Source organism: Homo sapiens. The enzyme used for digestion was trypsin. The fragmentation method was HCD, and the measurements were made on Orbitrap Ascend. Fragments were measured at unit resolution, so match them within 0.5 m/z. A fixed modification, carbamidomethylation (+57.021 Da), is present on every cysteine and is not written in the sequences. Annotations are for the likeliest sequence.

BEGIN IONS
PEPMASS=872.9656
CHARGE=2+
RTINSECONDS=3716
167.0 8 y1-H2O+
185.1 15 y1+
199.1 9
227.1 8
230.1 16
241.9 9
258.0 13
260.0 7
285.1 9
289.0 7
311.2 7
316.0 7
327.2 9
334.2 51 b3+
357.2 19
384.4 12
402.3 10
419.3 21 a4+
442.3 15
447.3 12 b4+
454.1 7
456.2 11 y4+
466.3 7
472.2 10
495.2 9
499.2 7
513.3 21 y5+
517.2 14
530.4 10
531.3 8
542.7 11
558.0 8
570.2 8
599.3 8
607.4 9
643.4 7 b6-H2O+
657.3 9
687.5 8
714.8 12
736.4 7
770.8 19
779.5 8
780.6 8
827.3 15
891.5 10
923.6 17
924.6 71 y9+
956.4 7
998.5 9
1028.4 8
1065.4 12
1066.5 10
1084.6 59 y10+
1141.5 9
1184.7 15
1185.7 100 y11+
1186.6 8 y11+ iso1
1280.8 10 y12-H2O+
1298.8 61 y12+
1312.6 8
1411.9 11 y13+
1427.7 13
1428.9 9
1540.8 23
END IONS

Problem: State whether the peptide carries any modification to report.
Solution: Yes, it has a heavy SILAC label on R16.

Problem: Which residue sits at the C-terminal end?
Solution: Arginine, R.

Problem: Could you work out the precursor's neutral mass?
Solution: Neutral mass = 2 × (m/z − 1.00728) = 1743.917 Da.

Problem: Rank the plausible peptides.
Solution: LGYILTCPSNLGTGLR[+10.0083] (firm)

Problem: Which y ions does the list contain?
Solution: y1, y4, y5, y9, y10, y11, y12 and y13.

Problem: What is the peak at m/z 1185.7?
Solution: Peak at m/z 1185.7, assigned y11+: the last 11 residues (TCPSNLGTGLR), charge 1+.

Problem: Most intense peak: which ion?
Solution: The ion y11+ gives the peak at m/z 1185.7; it corresponds to the last 11 residues (TCPSNLGTGLR), charge 1+.